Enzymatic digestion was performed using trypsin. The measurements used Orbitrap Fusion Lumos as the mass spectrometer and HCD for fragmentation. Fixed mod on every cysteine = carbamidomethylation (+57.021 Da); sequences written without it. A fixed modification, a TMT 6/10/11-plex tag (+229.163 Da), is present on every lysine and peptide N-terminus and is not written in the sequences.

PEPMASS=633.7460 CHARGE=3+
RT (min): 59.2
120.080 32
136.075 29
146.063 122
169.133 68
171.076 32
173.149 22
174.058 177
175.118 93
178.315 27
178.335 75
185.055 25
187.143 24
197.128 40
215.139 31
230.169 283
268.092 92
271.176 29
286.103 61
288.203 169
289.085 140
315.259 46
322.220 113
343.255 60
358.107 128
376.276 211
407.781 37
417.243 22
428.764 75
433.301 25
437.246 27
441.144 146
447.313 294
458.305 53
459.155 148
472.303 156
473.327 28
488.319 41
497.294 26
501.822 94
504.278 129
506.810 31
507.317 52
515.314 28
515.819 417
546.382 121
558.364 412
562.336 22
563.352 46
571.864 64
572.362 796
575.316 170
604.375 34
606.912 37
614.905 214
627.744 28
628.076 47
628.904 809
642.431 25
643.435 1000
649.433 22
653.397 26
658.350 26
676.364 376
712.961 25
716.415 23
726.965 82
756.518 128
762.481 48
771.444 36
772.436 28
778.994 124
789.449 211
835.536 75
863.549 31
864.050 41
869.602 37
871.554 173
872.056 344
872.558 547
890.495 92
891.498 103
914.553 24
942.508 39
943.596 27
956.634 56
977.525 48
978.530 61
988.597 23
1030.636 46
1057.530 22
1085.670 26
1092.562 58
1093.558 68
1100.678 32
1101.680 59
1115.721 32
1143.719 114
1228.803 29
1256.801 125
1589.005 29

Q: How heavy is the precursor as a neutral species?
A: That works out to 1898.216 Da: (m/z − 1.00728) × 3.

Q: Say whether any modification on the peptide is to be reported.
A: No reportable modification.

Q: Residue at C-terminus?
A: K = lysine.

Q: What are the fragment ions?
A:
169.133,PV-CO internal
197.128,PV internal
230.169,whole tag
315.259,a1
322.220,y4 2+
343.255,b1
376.276,y1
407.781,b3 2+
447.313,y2
472.303,b4 2+
506.810,b5-H2O 2+
515.819,b5 2+
546.382,y3
563.352,b6-H2O 2+
572.362,b6 2+
627.744,parent-H2O 3+
628.076,parent-NH3 3+
628.904,b7 2+
643.435,y4
712.961,y9-H2O 2+
726.965,b9 2+
756.518,y5
762.481,b10 2+
778.994,y10 2+
869.602,y6
943.596,b4
956.634,y7
1030.636,b5
1085.670,y8
1115.721,a6
1143.719,b6
1228.803,a7
1256.801,b7

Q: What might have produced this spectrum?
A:
1. INKESLLPVAK: 99%

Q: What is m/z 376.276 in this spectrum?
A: m/z 376.276 is assigned as y1, that is, the last residue (K), charge 1+.

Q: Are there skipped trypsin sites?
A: 1 altogether: after K3.

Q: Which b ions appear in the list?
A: b1, b3, b4, b5, b6, b7, b9 and b10.

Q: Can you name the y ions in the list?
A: y1, y2, y3, y4, y5, y6, y7, y8 and y10.